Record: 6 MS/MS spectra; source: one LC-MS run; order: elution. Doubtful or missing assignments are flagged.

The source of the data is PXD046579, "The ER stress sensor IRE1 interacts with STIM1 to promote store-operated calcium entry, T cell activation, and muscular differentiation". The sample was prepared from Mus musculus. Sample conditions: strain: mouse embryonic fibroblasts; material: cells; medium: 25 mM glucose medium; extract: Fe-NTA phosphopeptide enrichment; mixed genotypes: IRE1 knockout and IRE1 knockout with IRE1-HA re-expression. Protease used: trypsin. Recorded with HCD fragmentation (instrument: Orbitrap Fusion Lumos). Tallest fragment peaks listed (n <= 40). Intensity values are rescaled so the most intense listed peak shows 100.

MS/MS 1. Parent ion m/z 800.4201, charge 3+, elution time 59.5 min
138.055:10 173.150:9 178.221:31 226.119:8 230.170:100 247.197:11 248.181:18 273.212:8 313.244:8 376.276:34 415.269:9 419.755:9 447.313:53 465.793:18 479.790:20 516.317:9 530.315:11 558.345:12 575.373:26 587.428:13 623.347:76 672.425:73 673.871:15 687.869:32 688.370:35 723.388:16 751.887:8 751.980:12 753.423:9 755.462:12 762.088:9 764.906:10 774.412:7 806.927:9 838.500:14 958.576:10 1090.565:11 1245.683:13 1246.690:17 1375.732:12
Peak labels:
- int PQ, 226.119
- tag ion, 230.170
- y_1, 376.276
- b_3^2, 415.269
- y_2, 447.313
- b_4^2, 479.790
- b_5^2, 530.315
- y_3-NH3, 558.345
- y_3, 575.373
- b_1, 587.428
- b_7^2, 623.347
- y_4, 672.425
- b_8^2, 687.869
- b_8^2+i, 688.370
- b_9^2, 723.388
- y_5-H3PO4, 755.462
- b_10-H2O^2, 764.906
- b_4, 958.576
- b_7, 1245.683
- b_7+i, 1246.690
Suggested sequence: [TMT6plex]-K[TMT6plex]QNETADEATT[Phospho]PQAK[TMT6plex] [65%]; else [TMT6plex]-K[TMT6plex]QNETADEAT[Phospho]TPQAK[TMT6plex] [35%]

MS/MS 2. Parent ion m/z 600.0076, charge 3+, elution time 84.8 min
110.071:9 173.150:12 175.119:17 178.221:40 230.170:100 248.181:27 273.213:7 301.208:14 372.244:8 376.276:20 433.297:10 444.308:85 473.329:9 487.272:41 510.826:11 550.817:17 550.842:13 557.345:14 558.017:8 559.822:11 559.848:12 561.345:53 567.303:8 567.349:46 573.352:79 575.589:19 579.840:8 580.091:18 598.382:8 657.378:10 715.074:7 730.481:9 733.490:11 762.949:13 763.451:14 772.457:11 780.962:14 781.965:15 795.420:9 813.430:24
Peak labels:
- tag ion, 230.170
- a_1, 273.213
- b_1, 301.208
- b_2, 372.244
- y_1, 376.276
- y_2, 433.297
- y_4^2, 444.308
- b_3, 487.272
- y_7-H3PO4^2, 550.842
- parent-H3PO4^3, 567.349
- b_5, 657.378
- b_7-H3PO4, 813.430
Suggested sequence: [TMT6plex]-AADLGSS[Phospho]PK[TMT6plex]GK[TMT6plex] [60%]; else [TMT6plex]-AADLGS[Phospho]SPK[TMT6plex]GK[TMT6plex] [35%]

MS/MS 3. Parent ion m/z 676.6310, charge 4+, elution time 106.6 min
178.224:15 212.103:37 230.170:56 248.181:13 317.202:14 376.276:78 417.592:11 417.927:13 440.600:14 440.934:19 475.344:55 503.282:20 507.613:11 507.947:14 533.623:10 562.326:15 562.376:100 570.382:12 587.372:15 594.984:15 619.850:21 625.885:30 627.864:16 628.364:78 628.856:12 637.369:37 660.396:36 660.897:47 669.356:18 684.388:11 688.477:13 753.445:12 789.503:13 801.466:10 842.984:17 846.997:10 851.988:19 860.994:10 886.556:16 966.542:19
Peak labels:
- tag ion, 230.170
- y_1, 376.276
- b_7^3, 417.592
- b_7^3+i, 417.927
- y_2, 475.344
- y_3, 562.376
- b_7^2, 625.885
- b_8-H3PO4^2, 660.396
- b_8-H3PO4^2+i, 660.897
- b_2, 688.477
- y_5, 789.503
- y_6, 886.556
Suggested sequence: [TMT6plex]-TK[TMT6plex]PPRPDS[Phospho]PTTTPNISVK[TMT6plex] [90%]

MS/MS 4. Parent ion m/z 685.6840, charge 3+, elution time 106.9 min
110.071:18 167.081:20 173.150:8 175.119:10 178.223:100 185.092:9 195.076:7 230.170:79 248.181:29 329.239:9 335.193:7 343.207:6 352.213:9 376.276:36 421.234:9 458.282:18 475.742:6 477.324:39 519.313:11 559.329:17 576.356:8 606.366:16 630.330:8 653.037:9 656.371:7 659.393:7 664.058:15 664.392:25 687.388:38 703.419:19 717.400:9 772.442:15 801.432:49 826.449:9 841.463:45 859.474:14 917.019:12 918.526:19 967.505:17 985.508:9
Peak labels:
- int PS-H2O, 167.081
- int PS, 185.092
- tag ion, 230.170
- b_1, 329.239
- y_4-H2O^2, 343.207
- y_4^2, 352.213
- y_1, 376.276
- b_2, 458.282
- y_2, 477.324
- b_3, 559.329
- y_3, 606.366
- a_4, 659.393
- b_4, 687.388
- y_4, 703.419
- y_5-H3PO4, 772.442
- b_5, 801.432
- y_6-H3PO4, 859.474
- b_7-H2O, 967.505
- b_7, 985.508
Suggested sequence: [TMT6plex]-VETQNPSLSS[Phospho]PETK[TMT6plex] [90%]; else [TMT6plex]-VETQNPSLS[Phospho]SPETK[TMT6plex] [5%]

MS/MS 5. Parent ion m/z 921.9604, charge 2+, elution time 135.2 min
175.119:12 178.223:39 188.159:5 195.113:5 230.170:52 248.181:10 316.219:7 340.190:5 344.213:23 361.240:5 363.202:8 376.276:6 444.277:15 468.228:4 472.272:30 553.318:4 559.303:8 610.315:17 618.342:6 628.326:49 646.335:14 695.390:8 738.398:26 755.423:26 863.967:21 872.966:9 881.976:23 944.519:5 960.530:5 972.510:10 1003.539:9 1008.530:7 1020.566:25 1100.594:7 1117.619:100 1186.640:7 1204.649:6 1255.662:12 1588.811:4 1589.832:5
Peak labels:
- y_1, 175.119
- int PP, 195.113
- tag ion, 230.170
- a_1, 316.219
- b_1, 344.213
- int PPPA, 363.202
- a_2, 444.277
- int PPLC[Carbamidomethyl], 468.228
- b_2, 472.272
- b_3, 559.303
- b_4-H3PO4, 628.326
- y_6-NH3, 738.398
- y_6, 755.423
- parent-H3PO4^2, 872.966
- y_9-NH3, 1003.539
- y_9, 1020.566
- y_10-NH3, 1100.594
- y_10, 1117.619
- y_11-H3PO4, 1186.640
Suggested sequence: [TMT6plex]-NQSS[Phospho]PPPAPPLC[Carbamidomethyl]LR [95%]

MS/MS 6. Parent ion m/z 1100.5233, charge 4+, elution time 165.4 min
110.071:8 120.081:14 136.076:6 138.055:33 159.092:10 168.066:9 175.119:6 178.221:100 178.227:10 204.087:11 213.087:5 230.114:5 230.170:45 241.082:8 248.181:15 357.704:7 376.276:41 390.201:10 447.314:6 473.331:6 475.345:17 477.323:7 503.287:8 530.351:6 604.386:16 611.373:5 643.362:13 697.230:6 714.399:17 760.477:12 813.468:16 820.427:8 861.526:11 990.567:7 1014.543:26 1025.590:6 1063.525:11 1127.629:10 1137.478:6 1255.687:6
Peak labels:
- tag ion, 230.170
- y_1, 376.276
- y_2, 475.345
- y_3, 604.386
- b_4, 643.362
- b_5, 714.399
- y_5, 760.477
- b_6, 813.468
- y_6, 861.526
- y_7, 990.567
- b_8, 1014.543
- b_9, 1127.629
- b_10, 1255.687
Suggested sequence: [TMT6plex]-VQGEAVSNIQENTQT[Phospho]PTVQEESEEEEVDETGVEVK[TMT6plex] [45%]; else [TMT6plex]-VQGEAVSNIQENTQTPTVQEES[Phospho]EEEEVDETGVEVK[TMT6plex] [20%]; else [TMT6plex]-VQGEAVSNIQENT[Phospho]QTPTVQEESEEEEVDETGVEVK[TMT6plex] [10%]; else [TMT6plex]-VQGEAVSNIQENTQTPT[Phospho]VQEESEEEEVDETGVEVK[TMT6plex] [10%]